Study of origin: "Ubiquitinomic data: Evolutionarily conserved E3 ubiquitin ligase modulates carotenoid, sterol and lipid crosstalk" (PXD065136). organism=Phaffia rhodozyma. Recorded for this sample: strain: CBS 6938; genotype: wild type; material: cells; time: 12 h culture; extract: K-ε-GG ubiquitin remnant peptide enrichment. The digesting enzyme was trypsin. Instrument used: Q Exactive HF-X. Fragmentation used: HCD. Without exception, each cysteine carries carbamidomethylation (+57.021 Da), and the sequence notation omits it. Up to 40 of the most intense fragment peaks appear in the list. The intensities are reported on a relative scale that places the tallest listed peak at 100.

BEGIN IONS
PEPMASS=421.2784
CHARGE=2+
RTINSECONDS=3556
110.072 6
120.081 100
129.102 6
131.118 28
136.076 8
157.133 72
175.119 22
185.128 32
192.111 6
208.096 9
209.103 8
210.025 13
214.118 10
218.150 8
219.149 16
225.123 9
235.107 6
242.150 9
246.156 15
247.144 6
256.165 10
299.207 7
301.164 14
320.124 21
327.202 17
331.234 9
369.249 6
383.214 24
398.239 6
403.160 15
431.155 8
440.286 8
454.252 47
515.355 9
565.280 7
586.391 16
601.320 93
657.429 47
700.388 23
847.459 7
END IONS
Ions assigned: [(218.15, "y2 +AK"), (331.23, "y3 +L"), (515.36, "y5 +AL"), (586.39, "y6 +A"), (657.43, "y7 +A"), (185.13, "b2 +AL"), (256.17, "b3 +A"), (327.20, "b4 +A"), (398.24, "b5 +A"), (129.10, "y1-H2O"), (157.13, "a2"), (299.21, "a4"), (214.12, "int. AAA"), (369.25, "int. AALL")]
Proposed sequence: ALAAALLAK - 99%
Mods: none
Molecular formula: C39H72N10O10
Calculated monoisotopic mass: 840.5433 Da
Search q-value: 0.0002
Protein match: Serine hydroxymethyltransferase (A0A0F7SJC7)
Protein positions: 351-359
Neutral mass: 840.542 Da
Residues the ladder does not order: A1-L2, A8-K9
Looks chimeric with: LQGDFVFAHAR (3+), giving y1 175.12, b2 242.15, y2 246.16, y3 383.21, y4 454.25, y5 601.32, y6 700.39, y7 847.46